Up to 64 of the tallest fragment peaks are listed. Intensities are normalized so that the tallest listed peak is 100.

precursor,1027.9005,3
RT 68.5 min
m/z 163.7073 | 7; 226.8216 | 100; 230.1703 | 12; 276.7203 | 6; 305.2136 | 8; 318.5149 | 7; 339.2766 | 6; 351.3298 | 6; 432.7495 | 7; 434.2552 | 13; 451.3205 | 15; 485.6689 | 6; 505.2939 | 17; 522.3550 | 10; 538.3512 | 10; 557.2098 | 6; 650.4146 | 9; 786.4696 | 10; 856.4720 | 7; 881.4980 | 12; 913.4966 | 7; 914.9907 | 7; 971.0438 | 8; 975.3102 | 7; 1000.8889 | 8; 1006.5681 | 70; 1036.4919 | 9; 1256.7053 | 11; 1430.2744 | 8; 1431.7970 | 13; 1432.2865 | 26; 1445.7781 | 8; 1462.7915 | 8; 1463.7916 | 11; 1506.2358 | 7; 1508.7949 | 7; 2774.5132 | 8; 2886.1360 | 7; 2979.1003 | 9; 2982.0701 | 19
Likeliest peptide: [+304.2071]-EAPLAIELDHDK[+304.2071]VMNM[+15.9949]QAK[+304.2071]
Reliability: about even, 50%
Other contenders: [+304.2071]-EAPLAIELDHDK[+304.2071]VM[+15.9949]NMQAK[+304.2071] (about even, 45%)
Measured neutral mass: 3080.680 Da
Fragment ions (best match): 305.2136 -> cleaved tag, 434.2552 -> b1, 451.3205 -> y1, 505.2939 -> b2, 522.3550 -> y2, 650.4146 -> y3, 786.4696 -> b5, 881.4980 -> y10-CH4SO++, 913.4966 -> y10++, 971.0438 -> b12++, 1006.5681 -> precursor-CH4SO+++, 1256.7053 -> b9, 1508.7949 -> b11

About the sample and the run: Digest: trypsin. The measurements were made on Orbitrap Fusion Lumos.